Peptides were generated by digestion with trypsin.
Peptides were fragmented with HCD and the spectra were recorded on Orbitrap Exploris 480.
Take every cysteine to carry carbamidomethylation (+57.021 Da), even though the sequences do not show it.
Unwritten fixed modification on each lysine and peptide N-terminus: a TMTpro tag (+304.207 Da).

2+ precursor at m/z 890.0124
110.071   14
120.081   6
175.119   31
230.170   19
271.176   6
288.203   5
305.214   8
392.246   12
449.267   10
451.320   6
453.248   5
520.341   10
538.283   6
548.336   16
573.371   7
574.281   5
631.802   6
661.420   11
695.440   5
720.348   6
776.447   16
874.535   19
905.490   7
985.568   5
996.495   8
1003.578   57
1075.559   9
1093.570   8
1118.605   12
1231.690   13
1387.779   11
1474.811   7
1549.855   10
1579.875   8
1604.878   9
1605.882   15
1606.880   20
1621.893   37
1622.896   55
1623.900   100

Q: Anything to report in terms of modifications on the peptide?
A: The answer is no.

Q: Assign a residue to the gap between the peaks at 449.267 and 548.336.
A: The gap equals 99.069 and corresponds to valine (V), which has a residue mass of 99.068.

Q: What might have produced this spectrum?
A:
1. SGVLDESTIATILR | 99%

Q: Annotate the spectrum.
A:
* 175.12 = y1
* 271.18 = y2-17
* 288.20 = y2
* 305.21 = cleaved tag
* 392.25 = b1
* 449.27 = b2
* 520.34 = a3
* 548.34 = b3
* 573.37 = y5
* 661.42 = b4
* 776.45 = b5
* 874.54 = y8
* 905.49 = b6
* 985.57 = y9-18
* 1003.58 = y9
* 1075.56 = b8-18
* 1093.57 = b8
* 1118.61 = y10
* 1231.69 = y11
* 1387.78 = y13

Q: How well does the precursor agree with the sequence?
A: The deviation from the calculated m/z of 890.0128 is -0.4 ppm.

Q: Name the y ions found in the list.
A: y1, y2, y5, y8, y9, y10, y11 and y13.

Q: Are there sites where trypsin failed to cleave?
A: No missed sites.